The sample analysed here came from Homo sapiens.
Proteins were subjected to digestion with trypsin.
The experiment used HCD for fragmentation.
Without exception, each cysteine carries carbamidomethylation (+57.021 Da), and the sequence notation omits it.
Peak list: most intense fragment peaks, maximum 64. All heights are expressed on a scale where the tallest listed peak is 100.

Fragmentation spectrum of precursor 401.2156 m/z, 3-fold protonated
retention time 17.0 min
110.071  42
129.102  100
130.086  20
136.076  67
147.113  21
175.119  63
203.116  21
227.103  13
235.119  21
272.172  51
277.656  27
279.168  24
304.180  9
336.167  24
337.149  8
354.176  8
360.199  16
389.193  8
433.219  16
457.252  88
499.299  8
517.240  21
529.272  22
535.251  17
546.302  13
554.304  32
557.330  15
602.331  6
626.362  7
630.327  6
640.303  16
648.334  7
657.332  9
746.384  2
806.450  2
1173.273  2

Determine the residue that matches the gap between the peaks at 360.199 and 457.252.
A gap of 97.053 fits proline (P), residue mass 97.053.

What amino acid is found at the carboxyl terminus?
R, arginine.

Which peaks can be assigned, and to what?
175.119 → y1
360.199 → y3
457.252 → y4
554.304 → y5
277.656 → y5(2+)
535.251 → b4
648.334 → b5
354.176 → b3-H2O
517.240 → b4-H2O
630.327 → b5-H2O
136.076 → imm Y

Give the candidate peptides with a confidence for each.
ENKYIPPGQR
Estimated probability: 99%
Lower-ranked matches: none

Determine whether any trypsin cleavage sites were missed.
n = 1; after K3.

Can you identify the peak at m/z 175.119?
The ion at m/z 175.119 is y1, corresponding to the last residue (R), charge 1+.

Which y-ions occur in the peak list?
y1, y3, y4 and y5.